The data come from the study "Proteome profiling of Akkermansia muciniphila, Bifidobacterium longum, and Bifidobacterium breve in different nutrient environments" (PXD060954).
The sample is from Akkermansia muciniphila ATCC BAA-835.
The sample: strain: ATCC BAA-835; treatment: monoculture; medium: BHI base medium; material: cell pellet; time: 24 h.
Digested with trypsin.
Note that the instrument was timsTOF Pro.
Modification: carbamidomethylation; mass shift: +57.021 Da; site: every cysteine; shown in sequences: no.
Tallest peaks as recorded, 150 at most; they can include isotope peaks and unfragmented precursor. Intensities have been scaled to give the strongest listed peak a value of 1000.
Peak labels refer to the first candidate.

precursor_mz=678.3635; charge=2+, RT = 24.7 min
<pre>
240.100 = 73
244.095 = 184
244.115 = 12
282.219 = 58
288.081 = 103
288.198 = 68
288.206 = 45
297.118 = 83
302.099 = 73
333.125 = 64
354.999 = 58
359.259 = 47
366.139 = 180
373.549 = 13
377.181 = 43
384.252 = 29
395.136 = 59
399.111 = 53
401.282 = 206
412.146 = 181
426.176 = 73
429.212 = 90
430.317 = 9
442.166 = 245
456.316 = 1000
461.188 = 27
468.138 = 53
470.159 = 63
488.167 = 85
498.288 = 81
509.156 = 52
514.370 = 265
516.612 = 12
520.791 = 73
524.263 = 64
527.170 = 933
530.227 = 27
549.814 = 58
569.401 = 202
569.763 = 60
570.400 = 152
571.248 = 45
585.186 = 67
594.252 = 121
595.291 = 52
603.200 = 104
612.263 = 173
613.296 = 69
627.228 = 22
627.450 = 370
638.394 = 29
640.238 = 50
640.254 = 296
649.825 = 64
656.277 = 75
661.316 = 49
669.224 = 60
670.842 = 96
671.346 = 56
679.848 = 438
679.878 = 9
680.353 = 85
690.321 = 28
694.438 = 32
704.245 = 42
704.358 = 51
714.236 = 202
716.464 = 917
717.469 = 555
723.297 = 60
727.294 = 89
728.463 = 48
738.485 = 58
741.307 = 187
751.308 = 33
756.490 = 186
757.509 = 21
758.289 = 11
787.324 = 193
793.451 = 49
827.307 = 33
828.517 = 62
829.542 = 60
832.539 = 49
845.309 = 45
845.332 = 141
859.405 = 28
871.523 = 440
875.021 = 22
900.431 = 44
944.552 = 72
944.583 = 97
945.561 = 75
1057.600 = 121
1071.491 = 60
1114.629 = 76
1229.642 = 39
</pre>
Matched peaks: 359.259 [y3+]; 456.316 [y4+]; 569.401 [y5+]; 716.464 [y6+]; 829.542 [y7+]; 944.583 [y8+]; 240.100 [b3+]; 297.118 [b4+]; 412.146 [b5+]; 527.170 [b6+]; 640.254 [b7+]; 787.324 [b8+]; 549.814 [y10-H2O++]; 509.156 [b6-H2O+]; 612.263 [a7+]; 288.081 [int. GDD]; 570.400 [y5+ iso1]; 717.469 [y6+ iso1]
Peptide: (-17.03)-QGAGDDIFIPIVK (99%)
Formula: C63H98N14O19; Error: -0.6 ppm; Share of listed intensity explained: 44%; Neutral mass: 1354.712 Da; Order not fixed by the main ion series: Q1-A3, I11-K13